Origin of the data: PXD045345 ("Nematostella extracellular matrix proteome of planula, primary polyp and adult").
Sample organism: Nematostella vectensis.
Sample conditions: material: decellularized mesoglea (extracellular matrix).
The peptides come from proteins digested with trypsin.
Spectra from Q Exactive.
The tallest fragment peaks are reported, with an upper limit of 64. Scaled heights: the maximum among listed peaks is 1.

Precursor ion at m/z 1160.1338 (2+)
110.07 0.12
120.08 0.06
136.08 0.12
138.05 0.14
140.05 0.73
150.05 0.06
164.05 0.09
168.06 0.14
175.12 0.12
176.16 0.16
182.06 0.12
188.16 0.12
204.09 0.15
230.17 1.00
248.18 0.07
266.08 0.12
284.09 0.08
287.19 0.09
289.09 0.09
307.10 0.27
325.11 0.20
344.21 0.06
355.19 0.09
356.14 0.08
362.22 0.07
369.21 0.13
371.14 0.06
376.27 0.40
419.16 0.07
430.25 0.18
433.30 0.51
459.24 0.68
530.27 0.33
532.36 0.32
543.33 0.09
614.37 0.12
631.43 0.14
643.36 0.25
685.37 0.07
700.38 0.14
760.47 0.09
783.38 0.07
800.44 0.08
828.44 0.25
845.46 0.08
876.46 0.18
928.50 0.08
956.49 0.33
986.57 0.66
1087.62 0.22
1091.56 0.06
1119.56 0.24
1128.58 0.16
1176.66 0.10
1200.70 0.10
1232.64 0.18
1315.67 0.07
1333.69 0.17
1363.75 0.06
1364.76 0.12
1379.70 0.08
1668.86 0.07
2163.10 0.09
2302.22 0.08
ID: [TMT6plex]-GGDALGQQYLTPEEVVGK[TMT6plex] (confident)
Formula: C97[13C]8H169N23[15N]2O33
Monoisotopic mass: 2318.2524 Da
Precursor error: +0.3 ppm
Share of listed intensity explained: 58%
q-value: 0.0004
Protein match: Uridine 5'-monophosphate synthase (NEMVEDRAFT_v1g81583, A7RH78)
Protein positions: 418-435
Species: Nematostella vectensis
Precursor neutral mass: 2318.253 Da
Fragment assignments: immonium Y at 136.08 | whole tag at 230.17 | b1 at 287.19 | b2 at 344.21 | int. PEE at 356.14 | y1 at 376.27 | y2 at 433.30 | b3 at 459.24 | b4 at 530.27 | y3 at 532.36 | y4 at 631.43 | b5 at 643.36 | b6 at 700.38 | y5 at 760.47 | a7 at 800.44 | b7 at 828.44 | a8 at 928.50 | b8 at 956.49 | y7 at 986.57 | y8 at 1087.62 | a9 at 1091.56 | b9 at 1119.56 | y9 at 1200.70 | b10 at 1232.64 | b11-H2O at 1315.67 | b11 at 1333.69 | y10 at 1363.75